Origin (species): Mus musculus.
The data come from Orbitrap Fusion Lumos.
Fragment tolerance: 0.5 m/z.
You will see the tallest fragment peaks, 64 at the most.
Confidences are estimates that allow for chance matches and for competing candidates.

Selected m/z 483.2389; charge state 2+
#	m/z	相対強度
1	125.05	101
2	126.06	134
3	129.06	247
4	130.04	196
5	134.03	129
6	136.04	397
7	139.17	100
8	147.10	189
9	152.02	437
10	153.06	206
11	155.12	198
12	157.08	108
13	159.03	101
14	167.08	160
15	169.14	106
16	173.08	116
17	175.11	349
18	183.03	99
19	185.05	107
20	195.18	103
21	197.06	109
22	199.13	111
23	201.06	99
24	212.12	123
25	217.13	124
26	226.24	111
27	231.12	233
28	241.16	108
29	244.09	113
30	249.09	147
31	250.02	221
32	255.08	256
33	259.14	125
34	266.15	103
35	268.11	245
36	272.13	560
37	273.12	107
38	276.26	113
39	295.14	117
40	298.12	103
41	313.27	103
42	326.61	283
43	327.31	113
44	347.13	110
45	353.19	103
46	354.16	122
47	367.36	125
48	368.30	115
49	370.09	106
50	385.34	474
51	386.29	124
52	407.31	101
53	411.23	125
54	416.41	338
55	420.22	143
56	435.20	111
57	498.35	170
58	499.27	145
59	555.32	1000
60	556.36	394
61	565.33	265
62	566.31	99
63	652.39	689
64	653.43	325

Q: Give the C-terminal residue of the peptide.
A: K (lysine).

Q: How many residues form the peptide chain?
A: 8 residues in total.

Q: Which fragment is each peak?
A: 411.23 = y(3) | 175.11 = b(2) | 272.13 = b(3) | 385.34 = b(4) | 555.32 = b(5) | 652.39 = b(6) | 313.27 = y(3)-98 | 157.08 = b(2)-18 | 244.09 = a(3) | 147.10 = y(1) or a(2) | 386.29 = b(4) isotope | 556.36 = b(5) isotope | 653.43 = b(6) isotope

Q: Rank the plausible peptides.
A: {"SSPIK[+42.0106]PS[+79.9663]K": 0.90}

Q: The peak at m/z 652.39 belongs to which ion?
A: The peak at m/z 652.39 comes from b(6), that is, the first 6 residues (SSPIKP), charge 1+.

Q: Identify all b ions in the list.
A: b2, b3, b4, b5 and b6.